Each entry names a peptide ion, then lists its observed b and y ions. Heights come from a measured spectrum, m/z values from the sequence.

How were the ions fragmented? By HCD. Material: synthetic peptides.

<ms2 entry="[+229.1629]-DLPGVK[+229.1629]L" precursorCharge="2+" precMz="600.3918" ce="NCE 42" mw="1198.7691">
<x>855.586 742.502 711.424 645.450 612.355 588.428 555.334 534.845 489.360 458.281 371.755 345.197 132.102</x>
<i>130 540 100 90 100 50 50 60 210 370 20 1000 20</i>
<label>"y6" "y5" "b5" "y4" "b4" "y3" "b3" "b6(2+)" "y2" "b2" "y5(2+)" "b1" "y1"</label>
</ms2>

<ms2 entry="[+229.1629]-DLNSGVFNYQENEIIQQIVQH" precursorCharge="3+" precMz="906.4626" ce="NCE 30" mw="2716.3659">
<x>1496.722 1478.760 1367.679 1350.701 1239.621 1221.659 1107.616 1076.557 978.573 962.514 865.489 815.446 752.405 716.378 659.356 624.346 572.324 496.288 458.281 383.204 345.197 284.135 156.077</x>
<i>90 50 120 160 290 150 80 500 240 450 420 1000 300 270 80 220 120 160 70 480 30 140 370</i>
<label>"b11" "y12" "b10" "y11" "b9" "y10" "y9" "b8" "y8" "b7" "y7" "b6" "y6" "b5" "b4" "y5" "b3" "y4" "b2" "y3" "b1" "y2" "y1"</label>
</ms2>

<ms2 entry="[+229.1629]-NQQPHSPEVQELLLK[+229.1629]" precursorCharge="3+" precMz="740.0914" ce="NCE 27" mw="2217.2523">
<x>1297.793 1071.698 972.629 921.999 921.474 865.457 844.570 834.442 808.915 752.373 715.528 687.852 649.400 623.823 602.444 600.330 574.288 489.360 461.241 417.725 376.276</x>
<i>200 100 300 100 300 500 300 300 900 1000 500 500 300 500 800 400 500 900 900 400 800</i>
<label>"y9" "y7" "y6" "b14(2+)" "b6" "b13(2+)" "y5" "b5" "b12(2+)" "b11(2+)" "y4" "b10(2+)" "y9(2+)" "b9(2+)" "y3" "b3" "b8(2+)" "y2" "b6(2+)" "b5(2+)" "y1"</label>
</ms2>

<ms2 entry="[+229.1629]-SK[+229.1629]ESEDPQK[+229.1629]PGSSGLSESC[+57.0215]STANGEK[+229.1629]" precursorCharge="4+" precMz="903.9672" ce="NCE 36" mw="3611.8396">
<x>1259.666 1240.129 1216.150 1182.562 1151.628 1134.604 1108.112 1095.530 1051.570 1019.577 980.470 935.500 922.467 893.456 858.990 848.468 840.113 811.102 768.088 747.420 739.077 701.383 682.375 680.361 676.383 572.996 567.806 562.340 510.292 505.318 445.771 402.255 376.276 317.202</x>
<i>30 80 60 50 40 280 80 60 40 20 30 140 50 80 250 120 90 140 100 270 70 40 30 50 370 70 1000 300 70 60 20 30 230 80</i>
<label>"b18(2+)" "y20(2+)" "b17(2+)" "y9" "b16(2+)" "b6" "b15(2+)" "y8" "b14(2+)" "b5" "y24(3+)" "y7" "b20(3+)" "b19(3+)" "b9(2+)" "y6" "b18(3+)" "b17(3+)" "b16(3+)" "y5" "b15(3+)" "b14(3+)" "b13(3+)" "b8(2+)" "y4" "b9(3+)" "b6(2+)" "y3" "b5(2+)" "y2" "b4(2+)" "b3(2+)" "y1" "b1"</label>
</ms2>

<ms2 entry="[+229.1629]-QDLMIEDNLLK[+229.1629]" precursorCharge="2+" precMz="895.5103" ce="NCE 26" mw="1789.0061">
<x>1432.792 1414.745 1317.765 1301.661 1204.681 1188.577 1074.534 1073.640 960.556 959.507 831.514 830.464 717.380 716.487 602.444 586.340 489.360 473.256 376.276 358.229</x>
<i>280 420 580 250 320 160 820 310 520 290 330 490 460 940 90 390 310 1000 800 310</i>
<label>"y10" "b10" "y9" "b9" "y8" "b8" "b7" "y7" "y6" "b6" "y5" "b5" "b4" "y4" "y3" "b3" "y2" "b2" "y1" "b1"</label>
</ms2>

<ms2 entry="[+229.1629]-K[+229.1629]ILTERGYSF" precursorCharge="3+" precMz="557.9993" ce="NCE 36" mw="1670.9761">
<x>1085.563 1043.687 972.479 859.394 813.596 753.956 710.440 700.512 629.304 628.908 600.397 587.428 522.347 457.826 407.302 350.760 294.218 253.118 166.086</x>
<i>600 33 633 600 67 67 67 67 367 67 100 167 1000 467 700 600 900 733 833</i>
<label>"y9" "b5" "y8" "y7" "b3" "b9(2+)" "b8(2+)" "b2" "y5" "b7(2+)" "b6(2+)" "b1" "b5(2+)" "b4(2+)" "b3(2+)" "b2(2+)" "b1(2+)" "y2" "y1"</label>
</ms2>

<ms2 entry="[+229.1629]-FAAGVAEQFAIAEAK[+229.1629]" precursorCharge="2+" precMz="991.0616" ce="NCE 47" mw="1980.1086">
<x>1221.646 1150.609 1003.541 875.482 831.514 760.477 746.440 675.403 647.393 576.334 519.313 448.276 447.313 377.239 376.276</x>
<i>10 30 70 120 20 30 190 340 310 860 500 770 280 1000 310</i>
<label>"b10" "b9" "b8" "b7" "y6" "y5" "b6" "b5" "y4" "b4" "b3" "b2" "y2" "b1" "y1"</label>
</ms2>

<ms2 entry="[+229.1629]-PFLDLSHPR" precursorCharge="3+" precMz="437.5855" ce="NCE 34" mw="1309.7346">
<x>902.518 837.458 815.486 724.374 702.402 609.347 587.375 520.292 496.263 474.291 419.233 409.231 362.690 327.223 305.177 272.172 248.635 205.119 175.119</x>
<i>80 30 90 260 900 240 240 10 890 1000 10 380 50 40 130 810 190 240 220</i>
<label>"b6" "y7" "b5" "y6" "b4" "y5" "b3" "b7(2+)" "y4" "b2" "y7(2+)" "y3" "y6(2+)" "b1" "y5(2+)" "y2" "y4(2+)" "y3(2+)" "y1"</label>
</ms2>

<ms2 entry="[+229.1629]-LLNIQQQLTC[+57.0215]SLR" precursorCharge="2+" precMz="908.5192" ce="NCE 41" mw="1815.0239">
<x>1473.784 1360.700 1133.573 1067.641 1005.515 939.582 877.456 811.524 749.397 683.465 636.313 570.381 535.266 456.338 375.235 343.254 288.203 175.119</x>
<i>120 110 140 100 80 120 80 270 60 300 110 820 80 420 90 1000 90 540</i>
<label>"y12" "y11" "y9" "b7" "y8" "b6" "y7" "b5" "y6" "b4" "y5" "b3" "y4" "b2" "y3" "b1" "y2" "y1"</label>
</ms2>